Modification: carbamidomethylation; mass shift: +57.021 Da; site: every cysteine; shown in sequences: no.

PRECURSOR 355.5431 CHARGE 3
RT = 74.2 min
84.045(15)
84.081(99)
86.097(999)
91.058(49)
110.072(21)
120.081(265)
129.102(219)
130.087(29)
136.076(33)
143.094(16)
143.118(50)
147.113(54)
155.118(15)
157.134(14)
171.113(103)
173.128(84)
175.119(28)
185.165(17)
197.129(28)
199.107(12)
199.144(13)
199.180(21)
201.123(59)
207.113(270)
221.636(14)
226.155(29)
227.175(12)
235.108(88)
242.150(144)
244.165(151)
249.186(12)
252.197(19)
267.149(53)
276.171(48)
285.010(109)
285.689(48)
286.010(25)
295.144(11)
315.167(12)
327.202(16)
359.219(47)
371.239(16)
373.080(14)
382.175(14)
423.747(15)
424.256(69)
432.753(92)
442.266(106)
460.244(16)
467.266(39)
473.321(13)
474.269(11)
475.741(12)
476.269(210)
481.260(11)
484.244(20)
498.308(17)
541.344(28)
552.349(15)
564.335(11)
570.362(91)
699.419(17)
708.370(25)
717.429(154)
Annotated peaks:
- 147.113: y1
- 244.165: y2
- 442.266: y4
- 221.636: y4++
- 570.362: y5
- 717.429: y6
- 359.219: y6++
- 432.753: y7++
- 476.269: y8++
- 201.123: b2
- 129.102: y1-H2O
- 130.087: y1-NH3
- 226.155: y2-H2O
- 327.202: y3-H2O
- 424.256: y4-H2O
- 552.349: y5-H2O
- 699.419: y6-H2O
- 423.747: y7-H2O++
- 467.266: y8-H2O++
- 173.128: a2
- 171.113: internal PT-CO
- 199.107: internal PT
- 207.113: internal SF-CO
- 235.108: internal SF
- 267.149: internal FF-CO
- 276.171: internal FK
- 295.144: internal FF
- 382.175: internal SFF
- 474.269: internal FKPT
- 84.081: imm K-NH3
- 86.097: imm L/I
- 120.081: imm F
Top hit: LSFFKPTPK
Estimated confidence: near certain
Modified residues: none
Elemental formula: C53H81N11O12
Calculated monoisotopic mass: 1063.6066 Da
Precursor error: +0.8 ppm
Matched intensity: 80%
Backbone bonds with an ion: 7 of 8
Protein: Kynureninase (KYNU, Q16719)
Residues: 146-154
Protein's organism: Homo sapiens

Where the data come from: This sample is of Homo sapiens origin. Sample conditions: material: glioblastoma cell line cells. The fragmentation method was HCD.